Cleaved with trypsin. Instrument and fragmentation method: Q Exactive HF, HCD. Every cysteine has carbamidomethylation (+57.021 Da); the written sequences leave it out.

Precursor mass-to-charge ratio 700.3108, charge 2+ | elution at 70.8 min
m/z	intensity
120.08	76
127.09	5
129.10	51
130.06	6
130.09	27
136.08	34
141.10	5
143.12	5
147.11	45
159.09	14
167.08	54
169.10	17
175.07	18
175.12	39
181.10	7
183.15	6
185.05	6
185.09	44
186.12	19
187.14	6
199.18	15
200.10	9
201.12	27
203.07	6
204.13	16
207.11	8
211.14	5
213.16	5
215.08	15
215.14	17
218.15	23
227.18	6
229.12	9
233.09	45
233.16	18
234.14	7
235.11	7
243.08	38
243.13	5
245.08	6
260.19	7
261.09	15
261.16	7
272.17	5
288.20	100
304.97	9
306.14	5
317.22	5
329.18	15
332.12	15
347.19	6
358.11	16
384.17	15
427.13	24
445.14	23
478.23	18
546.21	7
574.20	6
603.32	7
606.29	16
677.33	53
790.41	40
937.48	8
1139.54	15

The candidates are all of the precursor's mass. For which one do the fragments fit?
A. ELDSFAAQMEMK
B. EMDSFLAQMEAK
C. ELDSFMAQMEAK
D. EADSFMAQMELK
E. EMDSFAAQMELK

EMDSFLAQMEAK, choice B.

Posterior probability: 0.99
Peaks accounted for:
| m/z | ion |
|---|---|
| 120.08 | immonium F |
| 129.10 | y1-H2O |
| 130.09 | y1-NH3 |
| 147.11 | y1 |
| 175.07 | internal DS-CO |
| 185.05 | internal DS-H2O |
| 200.10 | internal AQ |
| 201.12 | y2-NH3 |
| 203.07 | internal DS |
| 207.11 | internal SF-CO |
| 218.15 | y2 |
| 233.09 | a2 |
| 233.16 | internal FL-CO |
| 235.11 | internal SF |
| 243.08 | b2-H2O |
| 261.09 | b2 |
| 261.16 | internal FL |
| 329.18 | y3-H2O |
| 332.12 | internal MEA |
| 347.19 | y3 |
| 358.11 | b3-H2O |
| 445.14 | b4-H2O |
| 478.23 | y4 |
| 606.29 | y5 |
| 677.33 | y6 |
| 790.41 | y7 |
| 937.48 | y8 |
| 1139.54 | y10 |